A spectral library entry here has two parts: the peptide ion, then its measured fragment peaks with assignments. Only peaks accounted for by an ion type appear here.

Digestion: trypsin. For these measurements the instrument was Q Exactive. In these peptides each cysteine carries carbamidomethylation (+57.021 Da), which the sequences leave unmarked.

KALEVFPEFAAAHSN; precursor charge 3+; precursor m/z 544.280
102.055	2	imm(E)
110.072	24	imm(H)
120.081	100	imm(F)
185.128	2	int(AL)
199.108	12	int(PE-CO)
209.104	9	int(AH)
220.092	3	y2+
225.098	7	int(HS)
227.103	18	int(PE)
280.140	6	int(AAH)
339.141	6	y3-H2O+
351.176	2	int(AAAH)
357.151	15	y3+
367.172	2	int(AAHS)
374.171	2	int(FPE)
428.186	8	y4+
442.266	5	b4+
472.214	3	y9++
499.226	12	y5+
513.339	6	a5+
541.335	19	b5+
570.262	16	y6+
660.408	5	a6+
688.403	32	b6+
717.333	11	y7+
846.376	3	y8+
914.503	15	b8+
943.424	2	y9+
Confidence: confident, 99%